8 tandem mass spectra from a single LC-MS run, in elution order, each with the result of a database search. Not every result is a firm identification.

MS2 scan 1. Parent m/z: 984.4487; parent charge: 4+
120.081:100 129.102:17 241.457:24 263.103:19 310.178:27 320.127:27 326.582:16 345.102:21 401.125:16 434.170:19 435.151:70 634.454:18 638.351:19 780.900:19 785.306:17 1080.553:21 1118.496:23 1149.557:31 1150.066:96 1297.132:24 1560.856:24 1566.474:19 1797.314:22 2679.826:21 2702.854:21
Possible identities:
  N(+0.98)GFDLNDDTTNSNNLGEGTHSAVHNLDGQKESQLYK picked at isotope +1 (tentative, 55%)
  another sequence or form (tentative, 45%)
Neutral mass: 3933.766 Da (M+1 peak)
What each peak is: 120.08 (imm. F), 129.10 (y1-H2O), 263.10 (int. FD), 310.18 (y2), 320.13 (b3), 345.10 (int. NDD), 435.15 (b4), 638.35 (y5), 1080.55 (y9), 1149.56 (y21^2), 1150.07 (y21^2 isotope)

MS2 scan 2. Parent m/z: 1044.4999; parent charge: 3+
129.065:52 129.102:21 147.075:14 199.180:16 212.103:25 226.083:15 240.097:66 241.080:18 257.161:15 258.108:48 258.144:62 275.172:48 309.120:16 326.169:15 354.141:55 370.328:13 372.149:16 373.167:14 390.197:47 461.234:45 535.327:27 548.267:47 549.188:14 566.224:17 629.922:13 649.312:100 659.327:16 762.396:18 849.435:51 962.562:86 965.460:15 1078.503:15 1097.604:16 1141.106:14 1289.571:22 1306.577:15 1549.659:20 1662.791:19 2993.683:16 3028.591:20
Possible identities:
  EQNPDLSQKDSLILNENNNDSLTSADQK picked at isotope +1 (good, 90%)
Protein match: Parasitophorous vacuolar protein 1 (PF3D7_1129100, Q8II72)
Protein positions: 196-223
Neutral mass: 3130.478 Da (M+1 peak)
What each peak is: 129.10 (y1-H2O), 212.10 (int. NP), 240.10 (b2-H2O), 241.08 (b2-NH3), 257.16 (y2-H2O), 258.11 (b2), 258.14 (y2-NH3), 275.17 (y2), 326.17 (int. PDL), 354.14 (b3-H2O), 372.15 (b3), 373.17 (y3-NH3), 390.20 (y3), 461.23 (y4), 548.27 (y5), 566.22 (b5-H2O), 649.31 (y6), 762.40 (y7), 849.44 (y8), 1078.50 (y10), 1289.57 (y12-NH3), 1306.58 (y12), 1549.66 (y14)

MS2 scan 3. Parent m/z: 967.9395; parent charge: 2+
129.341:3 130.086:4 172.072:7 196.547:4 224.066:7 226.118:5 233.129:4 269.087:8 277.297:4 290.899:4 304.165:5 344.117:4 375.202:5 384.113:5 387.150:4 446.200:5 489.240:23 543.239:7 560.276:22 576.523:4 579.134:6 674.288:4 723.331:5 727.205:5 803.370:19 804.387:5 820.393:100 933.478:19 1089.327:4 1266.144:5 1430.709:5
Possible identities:
  NGNDN(+0.98)NMQLLPYANNNK (speculative, 30%)
  NGNDNN(+0.98)MQLLPYANNNK (speculative, 30%)
  NGNDNNMQ(+0.98)LLPYANNNK (speculative, 5%)
  N(+0.98)GNDNNMQLLPYANNNK (speculative, 5%)
  another sequence or form (speculative, 30%)
Neutral mass: 1933.864 Da
What each peak is, assuming the first: 130.09 (y1-NH3), 172.07 (b2), 269.09 (b3-NH3), 375.20 (y3), 384.11 (b4-NH3), 446.20 (int. PYAN), 489.24 (y4), 560.28 (y5), 674.29 (int. PYANNN), 803.37 (y7-NH3), 820.39 (y7), 933.48 (y8)

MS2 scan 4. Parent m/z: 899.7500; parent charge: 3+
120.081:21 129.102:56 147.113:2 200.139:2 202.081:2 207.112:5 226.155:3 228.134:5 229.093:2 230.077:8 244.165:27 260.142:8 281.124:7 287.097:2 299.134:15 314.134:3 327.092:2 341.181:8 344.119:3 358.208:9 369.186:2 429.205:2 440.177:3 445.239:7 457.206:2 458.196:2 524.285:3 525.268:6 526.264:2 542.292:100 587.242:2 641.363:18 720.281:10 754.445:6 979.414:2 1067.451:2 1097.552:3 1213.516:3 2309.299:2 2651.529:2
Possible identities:
  MKPTDGSFDSFNDGVDNNLVPSNPK picked at isotope +2 (good, 90%)
Protein match: Translocon component PTEX150 (PF3D7_1436300, Q8ILA1)
Protein positions: 377-401
Neutral mass: 2696.228 Da (M+2 peak)
What each peak is: 120.08 (imm. F), 129.10 (y1-H2O), 147.11 (y1), 200.14 (int. NL-CO), 202.08 (int. SN), 226.16 (y2-H2O), 228.13 (int. NL), 229.09 (int. NN), 230.08 (int. ND), 244.17 (y2), 260.14 (b2), 281.12 (int. PSN-H2O), 287.10 (int. NDG), 299.13 (int. PSN), 314.13 (int. PTD), 341.18 (y3-NH3), 344.12 (int. DNN), 358.21 (y3), 445.24 (y4), 457.21 (int. DNNL), 524.29 (y5-H2O), 525.27 (y5-NH3), 542.29 (y5), 641.36 (y6), 754.45 (y7), 979.41 (b9), 1097.55 (y10), 1213.52 (b11)

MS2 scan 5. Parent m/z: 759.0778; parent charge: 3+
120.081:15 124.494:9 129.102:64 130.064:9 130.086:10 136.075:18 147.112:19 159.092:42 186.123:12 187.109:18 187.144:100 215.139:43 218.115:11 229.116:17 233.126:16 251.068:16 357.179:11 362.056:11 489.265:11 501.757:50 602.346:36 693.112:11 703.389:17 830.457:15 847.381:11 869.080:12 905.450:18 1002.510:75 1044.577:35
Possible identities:
  TLTGKTITLDVEPSDTIENVK picked at isotope +1 (good, 90%)
Neutral mass: 2274.212 Da (M+1 peak)
What each peak is: 129.10 (y1-H2O), 130.09 (y1-NH3), 147.11 (y1), 186.12 (int. GK), 187.14 (a2), 215.14 (b2), 229.12 (int. LD), 489.27 (y4), 501.76 (y9^2), 602.35 (b6), 703.39 (y6), 905.45 (y8), 1002.51 (y9), 1044.58 (b10)

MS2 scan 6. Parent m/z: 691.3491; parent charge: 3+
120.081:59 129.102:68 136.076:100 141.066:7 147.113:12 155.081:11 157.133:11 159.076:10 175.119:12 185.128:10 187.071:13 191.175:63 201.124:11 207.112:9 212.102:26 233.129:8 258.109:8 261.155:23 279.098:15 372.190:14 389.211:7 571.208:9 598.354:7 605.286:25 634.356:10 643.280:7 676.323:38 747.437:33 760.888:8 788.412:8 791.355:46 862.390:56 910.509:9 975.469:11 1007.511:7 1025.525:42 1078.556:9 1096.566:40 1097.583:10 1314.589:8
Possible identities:
  KLASFSLYDALADASEQNK picked at isotope +1 (firm, 99%)
Protein match: Early transcribed membrane protein 10.2 (PF3D7_1033200, Q8IJ76)
Protein positions: 190-208
Neutral mass: 2071.025 Da (M+1 peak)
What each peak is: 120.08 (imm. F), 129.10 (y1-H2O), 136.08 (imm. Y), 141.07 (int. AS-H2O), 147.11 (y1), 157.13 (int. LA-CO), 159.08 (int. AS), 185.13 (int. LA), 187.07 (int. DA), 201.12 (int. SL), 258.11 (int. EQ), 261.16 (y2), 279.10 (int. YD), 372.19 (y3-NH3), 389.21 (y3), 605.29 (y5), 634.36 (b6), 676.32 (y6), 747.44 (b7), 791.36 (y7), 862.39 (y8), 910.51 (b8), 975.47 (y9), 1007.51 (b9-H2O), 1025.53 (b9), 1078.56 (b10-H2O), 1096.57 (b10)

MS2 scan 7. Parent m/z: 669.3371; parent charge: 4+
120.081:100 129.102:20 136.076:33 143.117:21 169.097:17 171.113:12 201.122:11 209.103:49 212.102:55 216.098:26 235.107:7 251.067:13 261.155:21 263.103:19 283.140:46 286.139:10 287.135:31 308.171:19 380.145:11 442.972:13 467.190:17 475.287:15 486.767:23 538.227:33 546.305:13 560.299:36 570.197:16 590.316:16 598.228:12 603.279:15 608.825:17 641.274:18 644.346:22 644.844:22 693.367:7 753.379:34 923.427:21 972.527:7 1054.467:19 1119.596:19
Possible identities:
  VSHLLIHGDFPAVGDFDVYDTLNK picked at isotope +2 (good, 90%)
Protein match: Purine nucleoside phosphorylase (PNP, Q8I3X4)
Protein positions: 117-140
Neutral mass: 2673.319 Da (M+2 peak)
What each peak is: 120.08 (imm. F), 129.10 (y1-H2O), 136.08 (imm. Y), 169.10 (b2-H2O), 261.16 (y2), 308.17 (int. IHG), 380.15 (int. YDT), 475.29 (y4), 486.77 (b9^2), 560.30 (b10^2), 590.32 (y5), 608.83 (b11^2), 644.35 (b12^2), 644.84 (b12^2 isotope), 753.38 (y6), 972.53 (b9), 1119.60 (b10)

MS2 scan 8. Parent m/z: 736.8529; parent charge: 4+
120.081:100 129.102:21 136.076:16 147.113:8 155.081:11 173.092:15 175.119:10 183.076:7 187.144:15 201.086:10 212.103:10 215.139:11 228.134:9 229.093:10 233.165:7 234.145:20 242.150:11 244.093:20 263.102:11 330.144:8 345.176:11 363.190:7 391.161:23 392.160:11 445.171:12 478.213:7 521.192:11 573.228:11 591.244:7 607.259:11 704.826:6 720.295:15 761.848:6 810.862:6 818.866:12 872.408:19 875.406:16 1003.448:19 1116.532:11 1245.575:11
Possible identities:
  EAFDQFLQTLLNNYEIMHKEDESK picked at isotope +2 (firm, 98%)
Protein match: Parasite-infected erythrocyte surface protein (PF3D7_0501200, Q8I488)
Protein positions: 115-138
Neutral mass: 2943.382 Da (M+2 peak)
What each peak is: 120.08 (imm. F), 129.10 (y1-H2O), 136.08 (imm. Y), 147.11 (y1), 173.09 (a2), 183.08 (b2-H2O), 187.14 (int. TL-CO), 201.09 (b2), 215.14 (int. TL), 228.13 (int. LN), 229.09 (int. NN), 234.15 (y2), 242.15 (int. LQ), 244.09 (int. DQ), 263.10 (int. FD), 330.14 (b3-H2O), 345.18 (y3-H2O), 363.19 (y3), 391.16 (int. FDQ), 445.17 (b4-H2O), 478.21 (y4), 573.23 (b5-H2O), 591.24 (b5), 607.26 (y5), 704.83 (y11^2), 720.30 (b6-H2O), 761.85 (y12^2), 818.87 (y13^2), 872.41 (y7), 875.41 (y14^2), 1003.45 (y8), 1116.53 (y9), 1245.58 (y10)

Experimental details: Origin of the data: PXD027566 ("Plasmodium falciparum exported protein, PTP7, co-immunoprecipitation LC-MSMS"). Sample species: Plasmodium falciparum 3D7. The sample: material: infected red blood cells, mid-trophozoite stage; genotype: PTP7-GFP endogenous tag; treatment: GFP-Trap pull-down of PTP7-GFP; time: mid-trophozoite stage; medium: RPMI 1640 with human serum and AlbuMAX II, human red blood cells; extract: co-immunoprecipitation eluate (GFP-Trap). Protease for the digest: trypsin. The data come from Q Exactive HF.